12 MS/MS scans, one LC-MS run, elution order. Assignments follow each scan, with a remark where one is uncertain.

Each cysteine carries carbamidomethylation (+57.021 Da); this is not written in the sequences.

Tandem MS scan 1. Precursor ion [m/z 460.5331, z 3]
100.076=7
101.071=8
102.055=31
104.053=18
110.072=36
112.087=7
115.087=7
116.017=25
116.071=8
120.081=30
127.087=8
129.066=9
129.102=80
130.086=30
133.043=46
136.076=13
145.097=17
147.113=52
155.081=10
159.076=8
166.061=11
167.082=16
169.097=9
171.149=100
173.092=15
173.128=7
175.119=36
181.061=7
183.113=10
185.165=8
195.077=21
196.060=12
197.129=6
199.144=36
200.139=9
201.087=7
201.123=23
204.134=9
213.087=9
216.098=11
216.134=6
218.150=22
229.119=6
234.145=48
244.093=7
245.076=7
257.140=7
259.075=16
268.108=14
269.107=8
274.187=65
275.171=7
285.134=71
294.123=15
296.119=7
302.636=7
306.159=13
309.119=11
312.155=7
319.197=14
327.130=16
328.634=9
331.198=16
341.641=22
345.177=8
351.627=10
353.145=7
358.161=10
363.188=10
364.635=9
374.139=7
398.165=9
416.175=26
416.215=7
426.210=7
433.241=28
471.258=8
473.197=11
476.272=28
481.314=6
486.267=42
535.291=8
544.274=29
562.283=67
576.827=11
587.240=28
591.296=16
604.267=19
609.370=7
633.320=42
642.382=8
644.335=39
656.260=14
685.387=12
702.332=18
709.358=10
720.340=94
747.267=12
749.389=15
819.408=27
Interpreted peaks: Imm-E = 102.055, Imm-M = 104.053, Imm-H = 110.072, Imm-F = 120.081, y1-H2O = 129.102, y1-NH3 = 130.086, Imm-C(cam) = 133.043, y1 = 147.113, y2-H2O = 200.139, y2-NH3 = 201.123, y2 = 218.150, a2 = 257.140, b2 = 285.134, b5 2+ = 294.123, y3 = 319.197, b6 2+ = 374.139, b3-H2O = 398.165, b3 = 416.175, y4-NH3 = 416.215, y4 = 433.241, b4 = 473.197, y5-H2O = 544.274, y5 = 562.283, b5 = 587.240, y6 = 633.320, b6 = 747.267
Proposed peptide: FHMGNCAENTAK
Estimated probability: 99%
Formula: C56H86N18O19S2 | Explained intensity: 39%
Apparently also in the isolation window: KPALAQKPTIPSK, charge 3, m/z 460.29; its peaks: y2 = 234.145, y3 = 331.198, b5 = 481.314, b6 = 609.370, y6 = 642.382

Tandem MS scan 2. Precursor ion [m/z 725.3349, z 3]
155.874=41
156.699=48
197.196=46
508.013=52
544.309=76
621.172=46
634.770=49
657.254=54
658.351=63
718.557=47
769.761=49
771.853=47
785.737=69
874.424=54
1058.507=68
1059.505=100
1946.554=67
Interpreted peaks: y5 = 544.309, y6 = 658.351, y8 = 874.424, y10 = 1058.507
Proposed peptide: LAEDAPNFEEPSSENPATQK
Estimated probability: 60%

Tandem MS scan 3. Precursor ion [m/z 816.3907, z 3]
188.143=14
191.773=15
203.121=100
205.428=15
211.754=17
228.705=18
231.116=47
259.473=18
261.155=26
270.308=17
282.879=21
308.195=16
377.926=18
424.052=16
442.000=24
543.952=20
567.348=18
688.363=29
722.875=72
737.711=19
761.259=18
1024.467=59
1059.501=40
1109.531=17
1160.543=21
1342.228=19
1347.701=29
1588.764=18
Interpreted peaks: a2 = 203.121, b2 = 231.116, y2 = 261.155, y7 = 688.363, y19 2+ = 1059.501, b10 = 1160.543
Proposed peptide: MVVDLSEEEKNENLEGDAALNK
Estimated probability: 60%

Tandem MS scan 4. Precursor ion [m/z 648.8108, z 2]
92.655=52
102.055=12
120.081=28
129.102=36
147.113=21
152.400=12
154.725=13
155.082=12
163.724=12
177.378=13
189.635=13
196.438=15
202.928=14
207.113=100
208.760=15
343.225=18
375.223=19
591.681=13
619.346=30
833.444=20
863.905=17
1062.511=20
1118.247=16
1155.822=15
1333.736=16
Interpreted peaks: Imm-E = 102.055, Imm-F = 120.081, y1-H2O = 129.102, y1 = 147.113, a2 = 207.113, y3 = 375.223, y5 = 619.346, y7 = 833.444, y9 = 1062.511
Proposed peptide: SFNDDVMLVEK
Estimated probability: 99%
Formula: C56H89N13O20S | Explained intensity: 52%

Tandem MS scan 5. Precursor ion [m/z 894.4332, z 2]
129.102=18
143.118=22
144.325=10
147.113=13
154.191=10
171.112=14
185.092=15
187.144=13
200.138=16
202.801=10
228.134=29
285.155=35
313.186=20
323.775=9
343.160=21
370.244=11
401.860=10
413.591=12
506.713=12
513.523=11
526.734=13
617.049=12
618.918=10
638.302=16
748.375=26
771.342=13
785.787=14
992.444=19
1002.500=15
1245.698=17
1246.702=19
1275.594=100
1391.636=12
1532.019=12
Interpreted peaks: a2 = 143.118, b2 = 171.112, b3 = 285.155, int. NLD = 343.160, y11 2+ = 638.302, y6 = 748.375, y8 = 992.444, y11 = 1275.594
Proposed peptide: GLNLDPSVEDCIATQR
Estimated probability: 90%
Formula: C73H122N22O28S | Explained intensity: 42%

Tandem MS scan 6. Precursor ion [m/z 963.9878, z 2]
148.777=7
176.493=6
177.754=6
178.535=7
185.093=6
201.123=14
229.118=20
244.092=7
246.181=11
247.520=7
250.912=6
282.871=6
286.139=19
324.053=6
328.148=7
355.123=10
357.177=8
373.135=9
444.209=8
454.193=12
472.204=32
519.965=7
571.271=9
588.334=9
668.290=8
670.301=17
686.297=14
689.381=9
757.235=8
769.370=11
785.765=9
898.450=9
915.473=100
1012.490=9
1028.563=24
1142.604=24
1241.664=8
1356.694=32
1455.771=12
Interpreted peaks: y3-H2O = 454.193, y3 = 472.204, b9-NH3 = 898.450, b9 = 915.473, y8 = 1012.490, b10 = 1028.563, b14 = 1455.771
Proposed peptide: DSGVKLLSDLKDSPHCR
Estimated probability: 60%

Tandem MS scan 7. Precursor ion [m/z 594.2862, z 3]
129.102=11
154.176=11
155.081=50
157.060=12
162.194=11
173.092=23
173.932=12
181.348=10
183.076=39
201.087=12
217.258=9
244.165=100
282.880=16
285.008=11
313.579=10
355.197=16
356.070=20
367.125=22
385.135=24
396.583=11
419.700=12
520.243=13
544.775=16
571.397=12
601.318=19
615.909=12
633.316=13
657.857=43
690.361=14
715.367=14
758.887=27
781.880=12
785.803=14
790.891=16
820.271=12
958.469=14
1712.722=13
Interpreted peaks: y1-H2O = 129.102, a2 = 173.092, b2-H2O = 183.076, b2 = 201.087, y2 = 244.165, y3-H2O = 355.197, b4-H2O = 385.135, y4 = 520.243, y10-CH4SO 2+ = 601.318, y10 2+ = 633.316, y13-CH4SO 2+ = 758.887, y13-H2O 2+ = 781.880, y13 2+ = 790.891
Proposed peptide: EASDLLRSELM[Oxidation]M[Oxidation]EPK
Estimated probability: 90%
Formula: C73H125N19O28S2 | Explained intensity: 46%

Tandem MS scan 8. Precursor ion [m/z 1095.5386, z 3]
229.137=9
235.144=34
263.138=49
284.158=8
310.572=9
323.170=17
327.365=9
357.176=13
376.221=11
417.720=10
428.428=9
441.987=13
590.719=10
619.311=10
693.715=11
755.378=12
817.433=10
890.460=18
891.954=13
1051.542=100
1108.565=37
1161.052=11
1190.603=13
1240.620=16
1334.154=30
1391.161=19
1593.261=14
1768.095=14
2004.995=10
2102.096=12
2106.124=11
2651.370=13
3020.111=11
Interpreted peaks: a2 = 235.144, b2 = 263.138, int. PPQ = 323.170, int. LEN = 357.176, b3 = 376.221, b5 = 619.311, y6 = 755.378, y15 2+ = 890.460, y18 2+ = 1051.542, y19 2+ = 1108.565, y21 2+ = 1240.620, y27 2+ = 1593.261, y17 = 2004.995, y18 = 2102.096
Proposed peptide: VYLENGETYNPPQPTVRPLMTEVCTFTK
Estimated probability: 90%
Formula: C146H226N36O46S2 | Explained intensity: 60%

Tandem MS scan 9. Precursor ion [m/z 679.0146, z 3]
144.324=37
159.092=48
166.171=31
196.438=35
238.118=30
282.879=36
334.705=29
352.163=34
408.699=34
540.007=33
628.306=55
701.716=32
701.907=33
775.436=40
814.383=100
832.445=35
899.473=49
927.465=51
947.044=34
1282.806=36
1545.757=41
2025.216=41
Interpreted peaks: Imm-W = 159.092, b6 = 628.306, y7 = 775.436, b7 = 814.383, y8 = 832.445, a8 = 899.473, b8 = 927.465
Proposed peptide: RVAGDEWLFEGPGTYIPK
Estimated probability: 90%
Formula: C95H139N23O27 | Explained intensity: 42%

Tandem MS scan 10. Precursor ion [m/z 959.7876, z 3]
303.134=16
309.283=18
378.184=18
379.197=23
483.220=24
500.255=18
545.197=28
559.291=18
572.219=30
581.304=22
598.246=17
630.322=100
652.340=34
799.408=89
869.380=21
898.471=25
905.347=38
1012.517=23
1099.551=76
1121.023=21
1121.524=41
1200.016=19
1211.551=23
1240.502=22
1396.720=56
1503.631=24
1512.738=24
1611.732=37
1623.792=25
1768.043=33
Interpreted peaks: b5-H2O = 559.291, y5 = 581.304, y6 = 652.340, y7 = 799.408, y8 = 898.471, y9 = 1012.517, y10 = 1099.551, y13 = 1396.720
Proposed peptide: QLATYPGYDEEVDPSISNVFATAAYR
Estimated probability: 90%
Formula: C129H189N31O44 | Explained intensity: 36%

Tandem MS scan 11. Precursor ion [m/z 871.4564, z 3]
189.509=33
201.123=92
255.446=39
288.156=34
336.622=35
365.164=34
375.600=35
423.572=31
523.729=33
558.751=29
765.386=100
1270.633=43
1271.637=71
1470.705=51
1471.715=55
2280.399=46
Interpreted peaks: b2 = 201.123, b3 = 288.156, y6 = 765.386, y11 = 1270.633, y13 = 1470.705, y13 iso1 = 1471.715
Proposed peptide: SLSSLGNVISALAEGTAYIPYRDSK
Estimated probability: 60%

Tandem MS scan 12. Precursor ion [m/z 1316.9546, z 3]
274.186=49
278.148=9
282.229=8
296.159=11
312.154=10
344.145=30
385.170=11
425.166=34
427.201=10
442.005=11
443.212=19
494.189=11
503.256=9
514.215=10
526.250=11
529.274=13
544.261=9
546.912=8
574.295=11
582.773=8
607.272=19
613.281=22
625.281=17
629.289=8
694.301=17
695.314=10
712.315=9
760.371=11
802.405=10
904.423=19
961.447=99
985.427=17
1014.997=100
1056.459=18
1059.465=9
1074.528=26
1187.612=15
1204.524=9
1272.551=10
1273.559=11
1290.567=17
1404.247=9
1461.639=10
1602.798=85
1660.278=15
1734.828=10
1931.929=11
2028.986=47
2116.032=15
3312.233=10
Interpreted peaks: y2 = 274.186, int. PPT-H2O = 278.148, int. PPT = 296.159, b3 = 344.145, int. PPDD = 425.166, int. PPTM = 427.201, b4 = 443.212, y4 = 503.256, b5-H2O = 526.250, int. PGNFL = 529.274, b5 = 544.261, y5 = 574.295, b6-H2O = 613.281, int. PPDDSI = 625.281, y6 = 760.371, y8 = 904.423, y9 = 961.447, y19 2+ = 1014.997, y10 = 1074.528, y11 = 1187.612, y15 = 1602.798, y18 = 1931.929, y19 = 2028.986, y20 = 2116.032
Proposed peptide: DVEVTSPPDDSISCLAFSPPTMPGNFLIGGSWANDVR
Estimated probability: 90%
Formula: C173H262N44O58S2 | Explained intensity: 70%

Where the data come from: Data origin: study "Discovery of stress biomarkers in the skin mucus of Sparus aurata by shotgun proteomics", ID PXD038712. Species: Sparus aurata. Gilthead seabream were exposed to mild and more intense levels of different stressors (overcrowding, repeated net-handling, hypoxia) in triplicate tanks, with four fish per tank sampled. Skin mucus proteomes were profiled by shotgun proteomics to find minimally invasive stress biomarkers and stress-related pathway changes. Recorded for this sample: material: skin mucus; treatment: hypoxia. Digest: trypsin. Analysis was carried out on Q Exactive.